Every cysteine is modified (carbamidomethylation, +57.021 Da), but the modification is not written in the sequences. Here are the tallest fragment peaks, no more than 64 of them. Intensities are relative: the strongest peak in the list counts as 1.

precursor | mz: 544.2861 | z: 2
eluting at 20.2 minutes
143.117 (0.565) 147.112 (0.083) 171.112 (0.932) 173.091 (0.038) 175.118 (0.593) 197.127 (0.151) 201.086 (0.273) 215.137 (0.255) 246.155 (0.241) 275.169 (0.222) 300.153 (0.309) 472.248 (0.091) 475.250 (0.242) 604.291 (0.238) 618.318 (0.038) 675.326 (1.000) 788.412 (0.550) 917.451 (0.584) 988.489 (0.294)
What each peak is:
147.112,y1+ +K
275.169,y3+ +GA
475.250,y5+ +AE
604.291,y6+ +Q(+0.98)
675.326,y7+ +A
788.412,y8+ +I
917.451,y9+ +E
988.489,y10+ +A
171.112,b2+ +VA
300.153,b3+ +E
143.117,a2+
173.091,int AE-CO
201.086,int AE
Candidate: VAEIAQ(+0.98)AEGAK [very strong, 99%]
Modified residues: deamidation on Q6
Theoretical neutral mass: 1086.5557 Da
Bond coverage: 8 of 10
Order not shown by the fragments: A7-E8, G9-A10

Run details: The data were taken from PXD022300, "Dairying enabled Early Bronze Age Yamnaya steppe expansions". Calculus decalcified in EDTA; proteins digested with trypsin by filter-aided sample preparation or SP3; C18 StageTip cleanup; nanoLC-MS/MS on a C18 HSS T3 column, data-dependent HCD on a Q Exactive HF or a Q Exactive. Experimental condition: organism: Homo sapiens; material: dental calculus (ancient). Enzyme used for proteolysis: trypsin. Note that the instrument was Q Exactive HF.